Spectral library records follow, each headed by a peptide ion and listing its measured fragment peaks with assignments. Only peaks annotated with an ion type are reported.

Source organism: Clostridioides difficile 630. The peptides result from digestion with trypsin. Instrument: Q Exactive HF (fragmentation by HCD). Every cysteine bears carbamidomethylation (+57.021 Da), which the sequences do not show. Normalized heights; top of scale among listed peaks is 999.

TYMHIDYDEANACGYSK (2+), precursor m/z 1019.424
peak(110.072, 999) "immonium H"
peak(129.102, 126) "y(1)-18"
peak(130.085, 102) "y(1)-17"
peak(136.076, 178) "immonium Y"
peak(147.112, 100) "y(1)"
peak(234.145, 346) "y(2)"
peak(237.124, 519) "a(2)"
peak(241.112, 125) "internal MH-28"
peak(265.120, 187) "b(2)"
peak(269.107, 171) "internal MH"
peak(397.206, 82) "y(3)"
peak(454.229, 156) "y(4)"
peak(505.222, 378) "a(4)"
peak(533.220, 900) "b(4)"
peak(614.261, 345) "y(5)"
peak(646.299, 144) "b(5)"
peak(685.300, 134) "y(6)"
peak(761.335, 327) "b(6)"
peak(799.338, 313) "y(7)"
peak(821.835, 134) "y(14)^2"
peak(870.373, 118) "y(8)"
peak(999.418, 308) "y(9)"
peak(1114.452, 162) "y(10)"
peak(1277.515, 161) "y(11)"
peak(1392.540, 502) "y(12)"
peak(1505.624, 135) "y(13)"
Match probability: 99%

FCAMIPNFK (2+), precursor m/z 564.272
peak(120.081, 923) "immonium F"
peak(129.103, 67) "y(1)-18"
peak(130.086, 26) "y(1)-17"
peak(133.043, 40) "immonium C(cam)"
peak(147.113, 58) "y(1)"
peak(183.149, 38) "internal IP-28"
peak(184.108, 28) "internal PN-28"
peak(203.085, 32) "internal AM"
peak(204.080, 82) "internal CA-28"
peak(211.144, 27) "internal IP"
peak(212.103, 230) "internal PN"
peak(232.075, 78) "internal CA"
peak(276.169, 25) "y(2)-18"
peak(280.111, 80) "a(2)"
peak(294.181, 151) "y(2)"
peak(308.107, 170) "b(2)"
peak(316.168, 12) "internal AMI"
peak(325.187, 32) "internal IPN"
peak(359.171, 139) "internal PNF"
peak(363.116, 118) "internal CAM"
peak(379.143, 150) "b(3)"
peak(391.197, 44) "y(3)-17"
peak(408.224, 69) "y(3)"
peak(476.198, 15) "internal CAMI"
peak(487.266, 39) "y(4)-18"
peak(488.251, 94) "y(4)-17"
peak(505.277, 999) "y(4)"
peak(510.184, 14) "b(4)"
peak(618.362, 143) "y(5)"
peak(749.400, 127) "y(6)"
peak(820.439, 285) "y(7)"
peak(980.470, 40) "y(8)"
Match probability: 99%

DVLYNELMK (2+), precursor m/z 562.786
peak(129.102, 41) "y(1)-18"
peak(130.086, 29) "y(1)-17"
peak(136.076, 116) "immonium Y"
peak(147.113, 56) "y(1)"
peak(187.108, 999) "a(2)"
peak(215.103, 277) "b(2)"
peak(244.094, 69) "internal NE"
peak(249.160, 78) "internal LY-28"
peak(260.141, 13) "y(2)-18"
peak(277.155, 15) "internal LY"
peak(278.113, 56) "internal YN"
peak(278.153, 108) "y(2)"
peak(328.185, 30) "b(3)"
peak(339.165, 12) "internal NEL-18"
peak(357.177, 88) "internal NEL"
peak(391.242, 59) "y(3)"
peak(407.156, 105) "internal YNE"
peak(617.295, 13) "y(5)-17"
peak(634.325, 182) "y(5)"
peak(797.387, 320) "y(6)"
peak(910.472, 251) "y(7)"
Match probability: 99%